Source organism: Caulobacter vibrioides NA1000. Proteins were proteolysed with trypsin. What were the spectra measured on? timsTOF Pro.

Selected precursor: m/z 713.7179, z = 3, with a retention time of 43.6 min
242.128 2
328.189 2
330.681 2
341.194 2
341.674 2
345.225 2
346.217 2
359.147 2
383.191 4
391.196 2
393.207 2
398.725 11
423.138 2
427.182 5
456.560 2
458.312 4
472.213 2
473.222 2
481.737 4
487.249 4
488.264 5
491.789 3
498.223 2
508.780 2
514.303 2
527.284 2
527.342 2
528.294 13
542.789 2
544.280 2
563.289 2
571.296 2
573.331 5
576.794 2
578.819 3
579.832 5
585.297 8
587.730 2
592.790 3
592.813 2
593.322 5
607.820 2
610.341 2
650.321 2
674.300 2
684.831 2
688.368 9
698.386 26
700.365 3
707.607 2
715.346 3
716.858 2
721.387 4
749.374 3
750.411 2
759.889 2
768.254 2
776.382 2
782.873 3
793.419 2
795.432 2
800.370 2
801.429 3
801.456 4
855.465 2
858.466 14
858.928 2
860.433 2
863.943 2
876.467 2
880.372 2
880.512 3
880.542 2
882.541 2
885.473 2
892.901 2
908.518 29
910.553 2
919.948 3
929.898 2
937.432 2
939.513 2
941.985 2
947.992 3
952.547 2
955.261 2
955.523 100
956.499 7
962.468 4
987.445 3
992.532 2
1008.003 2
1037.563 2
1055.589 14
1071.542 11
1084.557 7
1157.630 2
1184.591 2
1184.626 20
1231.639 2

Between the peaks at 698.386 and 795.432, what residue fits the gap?
The difference is 97.046, which corresponds to proline (P), residue mass 97.053.

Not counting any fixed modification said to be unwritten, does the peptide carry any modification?
No, none.

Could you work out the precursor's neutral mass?
Neutral mass = 3 × (m/z − 1.00728) = 2138.132 Da.

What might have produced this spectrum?
LERGEIPIFEPGLDDLVAR
ID confidence: 99%

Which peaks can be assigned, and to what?
int. DLV = 328.19, y3+ = 345.23, int. PGLD = 383.19, y4+ = 458.31, int. ERGE = 472.21, int. PGLDD = 498.22, b9++ = 528.29, y10++ = 542.79, y5+ = 573.33, b5+ = 585.30, b10++ = 592.81, y6+ = 688.37, b6+ = 698.39, y13++ = 721.39, b7+ = 795.43, y7+ = 801.46, y8+ = 858.47, b8+ = 908.52, y9+ = 955.52, b9-H2O+ = 1037.56, b9+ = 1055.59, y10+ = 1084.56, b10+ = 1184.63, y11+ = 1231.64

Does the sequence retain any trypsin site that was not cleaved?
The enzyme failed to cut after R3, giving a count of 1.

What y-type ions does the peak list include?
y3, y4, y5, y6, y7, y8, y9, y10, y11 and y13.

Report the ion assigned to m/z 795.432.
For m/z 795.432, the assignment is b7+: the first 7 residues (LERGEIP), charge 1+.